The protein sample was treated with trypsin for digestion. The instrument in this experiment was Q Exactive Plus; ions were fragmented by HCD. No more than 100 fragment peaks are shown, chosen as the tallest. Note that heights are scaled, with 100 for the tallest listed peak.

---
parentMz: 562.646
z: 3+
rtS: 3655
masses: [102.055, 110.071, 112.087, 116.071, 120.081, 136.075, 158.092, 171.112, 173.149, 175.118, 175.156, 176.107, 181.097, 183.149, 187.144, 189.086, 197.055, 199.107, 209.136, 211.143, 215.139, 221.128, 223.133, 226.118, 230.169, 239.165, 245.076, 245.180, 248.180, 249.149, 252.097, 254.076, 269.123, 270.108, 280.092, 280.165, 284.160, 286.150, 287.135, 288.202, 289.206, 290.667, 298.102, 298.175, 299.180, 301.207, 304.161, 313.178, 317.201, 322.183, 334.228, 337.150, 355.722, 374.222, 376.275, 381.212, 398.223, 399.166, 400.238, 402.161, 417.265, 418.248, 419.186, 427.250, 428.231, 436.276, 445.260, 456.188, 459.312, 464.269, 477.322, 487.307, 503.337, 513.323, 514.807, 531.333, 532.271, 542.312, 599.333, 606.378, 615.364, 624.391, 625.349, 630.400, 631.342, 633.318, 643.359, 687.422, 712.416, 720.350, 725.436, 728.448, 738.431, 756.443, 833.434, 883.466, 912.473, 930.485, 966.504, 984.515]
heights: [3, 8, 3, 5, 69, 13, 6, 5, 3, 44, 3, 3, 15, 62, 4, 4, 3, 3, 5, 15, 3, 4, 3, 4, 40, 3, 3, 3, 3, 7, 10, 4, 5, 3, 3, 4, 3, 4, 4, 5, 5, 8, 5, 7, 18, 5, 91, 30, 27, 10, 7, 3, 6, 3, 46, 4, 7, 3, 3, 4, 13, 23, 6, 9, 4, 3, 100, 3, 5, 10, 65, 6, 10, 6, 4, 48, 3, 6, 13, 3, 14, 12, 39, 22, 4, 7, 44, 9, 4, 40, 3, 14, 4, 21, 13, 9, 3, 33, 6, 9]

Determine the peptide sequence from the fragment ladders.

At charge 3+, a precursor m/z of 562.646 gives a neutral mass of 1684.916 Da.

Stepping through the y ions from the C-terminus, beginning from water plus a proton (19.018):
y1 175.118: +156.100 = R
y2 304.161: +129.043 = E
y3 419.186: +115.025 = D
y4 532.271: +113.085 = L/I
y5 633.318: +101.047 = T
y6 720.350: +87.032 = S
y7 833.434: +113.084 = L/I
y8 930.485: +97.051 = P
From the last y ion up to MH+: 755.44 = a gap that this step does not resolve

The b ions, taken from the N-terminus, build up from a proton (1.007):
b1 317.201: +316.194 = S with the terminal +229.16
b2 445.260: +128.059 = Q
b3 542.312: +97.052 = P
b4 643.359: +101.047 = T
b5 756.443: +113.084 = L/I

Peptide matched to the spectrum: (+229.16)-SQPTLPISTIDER, computed mass 1684.920 Da. The masses do not tell L from I, so that choice is not read from the ladders.

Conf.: 99%
Marked peaks: {"445.26": "b2", "304.16": "y2", "175.12": "y1", "643.36": "b4", "230.17": "tag ion", "720.35": "y6", "625.35": "b4-H2O", "930.49": "y8", "317.20": "b1", "756.44": "b5", "615.36": "a4", "728.45": "a5", "833.43": "y7", "417.27": "a2", "427.25": "b2-H2O", "633.32": "y5", "298.18": "internal PIS", "419.19": "y3", "158.09": "y1-NH3", "542.31": "b3", "289.21": "a1", "287.14": "y2-NH3", "286.15": "y2-H2O", "738.43": "b5-H2O", "428.23": "b2-NH3", "280.17": "internal PIS-H2O", "402.16": "y3-NH3", "912.47": "y8-H2O", "102.06": "imm. E", "532.27": "y4", "112.09": "imm. R-NH3"}